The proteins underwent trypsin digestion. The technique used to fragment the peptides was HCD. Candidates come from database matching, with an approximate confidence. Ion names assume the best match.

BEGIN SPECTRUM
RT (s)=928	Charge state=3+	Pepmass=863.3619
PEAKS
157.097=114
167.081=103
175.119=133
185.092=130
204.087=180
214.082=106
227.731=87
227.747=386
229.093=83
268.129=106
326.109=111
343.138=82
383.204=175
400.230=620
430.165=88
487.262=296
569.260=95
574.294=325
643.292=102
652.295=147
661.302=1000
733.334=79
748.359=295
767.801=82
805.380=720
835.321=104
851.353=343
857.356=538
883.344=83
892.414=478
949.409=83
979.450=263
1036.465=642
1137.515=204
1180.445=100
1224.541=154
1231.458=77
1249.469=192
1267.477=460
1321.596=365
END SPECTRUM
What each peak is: 175.12 [y1 +R], 400.23 [y4 +PGA], 487.26 [y5 +S], 574.29 [y6 +S], 748.36 [y8 +SS], 805.38 [y9 +G], 892.41 [y10 +S], 979.45 [y11 +S], 1036.47 [y12 +G], 1137.52 [y13 +T], 569.26 [y13++], 1224.54 [y14 +S], 1321.60 [y15 +P], 661.30 [y15++], 733.33 [y17++ +GS], 949.41 [y23++], 229.09 [b4], 343.14 [b5 +N], 430.17 [b6 +S], 835.32 [b11], 1180.45 [b16], 1267.48 [b17 +S], 383.20 [y4-NH3], 652.30 [y15-H2O++], 326.11 [b5-NH3], 1249.47 [b17-H2O], 857.36 [precursor-H2O+++], 157.10 [SP-CO internal], 167.08 [SP-H2O internal], 185.09 [SP internal]
Match: GGGGNSSSSGSGSGSGSPSTGSSGSSSSPGAR
Reliability: confident, 99%
Mods: none
Calculated mass: 2587.0615 Da
Share of listed intensity explained: 84%
Residues the ladder does not order: G10-S11, G12-S15, P29-A31